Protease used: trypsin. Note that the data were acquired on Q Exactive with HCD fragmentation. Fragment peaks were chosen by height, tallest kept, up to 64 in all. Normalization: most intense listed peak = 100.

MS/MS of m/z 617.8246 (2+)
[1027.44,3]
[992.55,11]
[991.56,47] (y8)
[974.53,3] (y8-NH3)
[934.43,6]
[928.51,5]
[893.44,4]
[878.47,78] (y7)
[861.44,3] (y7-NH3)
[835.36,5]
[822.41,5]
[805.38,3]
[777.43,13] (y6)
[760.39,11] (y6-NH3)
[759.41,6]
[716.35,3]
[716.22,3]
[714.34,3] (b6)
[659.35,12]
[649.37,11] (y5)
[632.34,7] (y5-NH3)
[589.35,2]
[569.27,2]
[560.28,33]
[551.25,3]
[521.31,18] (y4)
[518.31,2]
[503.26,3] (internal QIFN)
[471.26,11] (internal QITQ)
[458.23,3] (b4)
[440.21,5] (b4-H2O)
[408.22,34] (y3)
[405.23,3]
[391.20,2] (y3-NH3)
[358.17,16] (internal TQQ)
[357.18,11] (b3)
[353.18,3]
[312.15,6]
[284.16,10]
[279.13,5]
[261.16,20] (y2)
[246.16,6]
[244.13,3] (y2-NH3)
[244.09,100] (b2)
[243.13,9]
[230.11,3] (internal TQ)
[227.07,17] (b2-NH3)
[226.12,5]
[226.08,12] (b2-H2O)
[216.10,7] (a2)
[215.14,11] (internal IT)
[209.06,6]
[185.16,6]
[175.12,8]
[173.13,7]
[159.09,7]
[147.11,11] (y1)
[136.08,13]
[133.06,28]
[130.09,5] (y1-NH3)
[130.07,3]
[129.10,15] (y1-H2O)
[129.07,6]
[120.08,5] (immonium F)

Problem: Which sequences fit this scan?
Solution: DQITQQIFNK
ID confidence: high, 99%

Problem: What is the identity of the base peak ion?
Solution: m/z 244.09, ion b2, the first 2 residues (DQ), charge 1+.

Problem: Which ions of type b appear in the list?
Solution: b2, b3, b4 and b6.